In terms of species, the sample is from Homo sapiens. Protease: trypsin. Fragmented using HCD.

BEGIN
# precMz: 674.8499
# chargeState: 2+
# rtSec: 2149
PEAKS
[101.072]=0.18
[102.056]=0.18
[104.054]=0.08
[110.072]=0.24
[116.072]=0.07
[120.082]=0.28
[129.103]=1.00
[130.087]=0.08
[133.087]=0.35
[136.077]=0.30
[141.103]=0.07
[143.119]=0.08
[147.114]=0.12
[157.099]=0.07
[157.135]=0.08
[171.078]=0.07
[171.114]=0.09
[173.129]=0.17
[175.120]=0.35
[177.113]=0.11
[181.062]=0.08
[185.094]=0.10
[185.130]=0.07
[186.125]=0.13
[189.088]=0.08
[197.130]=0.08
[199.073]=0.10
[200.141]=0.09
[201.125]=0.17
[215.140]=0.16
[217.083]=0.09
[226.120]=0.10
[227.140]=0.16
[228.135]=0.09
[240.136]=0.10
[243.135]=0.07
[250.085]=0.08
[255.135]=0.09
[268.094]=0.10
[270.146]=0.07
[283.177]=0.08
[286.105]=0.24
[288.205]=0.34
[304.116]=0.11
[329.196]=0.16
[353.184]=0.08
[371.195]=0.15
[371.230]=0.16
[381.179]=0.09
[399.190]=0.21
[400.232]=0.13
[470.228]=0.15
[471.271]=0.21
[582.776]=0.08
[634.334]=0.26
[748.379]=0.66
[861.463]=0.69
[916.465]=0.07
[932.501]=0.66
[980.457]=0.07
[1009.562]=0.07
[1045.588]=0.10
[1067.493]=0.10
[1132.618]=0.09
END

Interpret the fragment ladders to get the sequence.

Precursor m/z 674.8499, charge 2+, neutral mass 1347.685 Da.

y series from the C-terminal end, starting value H2O + H+ (19.018):
y1 175.120: +156.102 = R
y3 329.196: +154.076 = a gap consistent with G + P
y4 400.232: +71.036 = A
y5 471.271: +71.039 = A
y6 634.334: +163.063 = Y
y7 748.379: +114.045 = N
y8 861.463: +113.084 = L/I
y9 932.501: +71.038 = A
y10 1045.588: +113.087 = L/I
y11 1132.618: +87.030 = S
What remains between the final y ion and the whole peptide (MH+)? 216.07 = a gap consistent with C + L/I, or D + T, or E + S

b ions: N-terminus first, starting mass one proton (1.007):
b2 217.083: +216.076 = a gap consistent with C + L/I, or D + T, or E + S
b3 304.116: +87.033 = S

Result: (216.076 Da)SLALNYAA(154.076 Da)R, incomplete where a mass is shown. Read L as L or I.

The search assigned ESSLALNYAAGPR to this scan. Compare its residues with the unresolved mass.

The gap of 216.076 is ES, calculated 216.075.
The gap of 154.076 is GP, calculated 154.074.
Its calculated mass is 1347.678 Da, and the precursor gives 1347.685.

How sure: 0.99
Ions assigned:
m/z 175.12: y1
m/z 329.20: y3
m/z 400.23: y4
m/z 471.27: y5
m/z 634.33: y6
m/z 748.38: y7
m/z 861.46: y8
m/z 932.50: y9
m/z 1045.59: y10
m/z 1132.62: y11
m/z 217.08: b2
m/z 304.12: b3
m/z 199.07: b2-H2O
m/z 286.11: b3-H2O
m/z 399.19: b4-H2O
m/z 470.23: b5-H2O
m/z 102.06: a1
m/z 189.09: a2
m/z 157.14: int LA-CO
m/z 173.13: int SL-CO
m/z 185.13: int LA
m/z 200.14: int LN-CO
m/z 201.13: int SL
m/z 226.12: int AGP
m/z 228.14: int LN
m/z 136.08: immonium Y